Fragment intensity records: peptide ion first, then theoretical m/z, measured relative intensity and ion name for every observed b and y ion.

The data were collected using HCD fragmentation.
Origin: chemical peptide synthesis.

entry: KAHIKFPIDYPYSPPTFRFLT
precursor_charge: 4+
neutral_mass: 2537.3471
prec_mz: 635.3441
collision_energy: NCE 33
mz_values: [120.066,200.139,337.198,441.248,450.282,489.774,525.808,536.319,607.340,655.866,683.388,737.398,780.914,784.435,804.091,881.488,978.541,1213.673]
intensity_values: [23,8,5,26,13,91,9,7,59,22,22,21,21,31,76,100,22,11]
label: ["y1","b2","b3","y7++","b4","y8++","b9++","y4","b10++","b11++","y5","b12++","b13++","y6","y20+++","y7","y8","b10"]

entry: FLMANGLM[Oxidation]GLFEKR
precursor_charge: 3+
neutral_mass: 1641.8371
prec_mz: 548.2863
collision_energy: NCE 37
mz_values: [175.119,261.160,290.166,303.214,375.219,392.200,432.257,448.737,505.279,533.789,579.325,590.811,626.329,691.850,749.430,896.466,1009.550,1066.571,1180.614,1251.651]
intensity_values: [37,55,1,45,1,4,15,18,8,23,50,12,11,10,100,42,7,10,5,2]
label: ["y1","b2","y4++","y2","y6++","b3","y3","y7++","y8++","y9++","y4","y10++","y11++","y12++","y6","y7","y8","y9","y10","y11"]

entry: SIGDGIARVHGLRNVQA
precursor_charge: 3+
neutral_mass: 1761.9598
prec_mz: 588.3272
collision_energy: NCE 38
mz_values: [201.123,218.114,258.145,317.182,373.172,431.225,447.749,497.283,575.334,587.326,588.828,610.852,666.878,667.394,695.905,700.410,723.900,753.418,757.432,773.434,781.929,837.463,838.471,894.490,993.559]
intensity_values: [11,2,2,1,1,1,1,1,3,2,5,6,1,2,55,1,3,9,6,12,100,1,1,5,3]
label: ["b2","y2","b3","y3","b4","y4","y8++","y9++","y10++","y5","b12++","y11++","b13++","y12++","y13++","y6","b14++","y14++","y7","b15++","y15++","b16++","y16++","y8","y9"]

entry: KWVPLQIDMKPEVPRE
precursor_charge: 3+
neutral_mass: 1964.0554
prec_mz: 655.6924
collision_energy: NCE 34
mz_values: [148.060,304.162,315.182,363.693,376.726,401.214,414.250,427.740,493.260,500.283,511.303,550.774,607.316,624.387,629.325,671.345,726.378,727.887,752.445,776.414,825.948,854.473,865.529,918.987,980.556,985.514,1100.541,1111.597,1213.625,1239.692,1341.683,1454.767]
intensity_values: [5,1,8,16,1,17,26,5,3,16,2,2,3,4,7,8,100,6,4,53,16,10,1,2,5,10,14,2,7,1,2,1]
label: ["y1","y2","b2","y6++","b6++","y3","b3","y7++","y8++","y4","b4","y9++","y10++","b5","y5","y11++","y6","y12++","b6","y13++","y14++","y7","b7","y15++","b8","y8","y9","b9","y10","b10","y11","y12"]

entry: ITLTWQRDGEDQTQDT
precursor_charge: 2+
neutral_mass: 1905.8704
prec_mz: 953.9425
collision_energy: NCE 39
mz_values: [120.066,215.139,235.092,429.271,899.510,1014.537,1164.476,1200.601,1315.628,1443.686,1478.614,1579.662]
intensity_values: [27,100,12,9,13,15,8,16,69,13,12,9]
label: ["y1","b2","y2","b4","b7","b8","y10","b10","b11","b12","y12","y13"]

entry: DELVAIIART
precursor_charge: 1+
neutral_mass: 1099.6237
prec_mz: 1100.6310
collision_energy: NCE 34
mz_values: [245.077,276.167,347.204,358.161,457.229,460.288,528.266,573.372,641.350,644.409,743.477,754.435,825.472,856.561,981.573,985.604]
intensity_values: [27,7,9,58,56,8,100,6,42,7,2,9,3,35,26,76]
label: ["b2","y2","y3","b3","b4","y4","b5","y5","b6","y6","y7","b7","b8","y8","b9","y9"]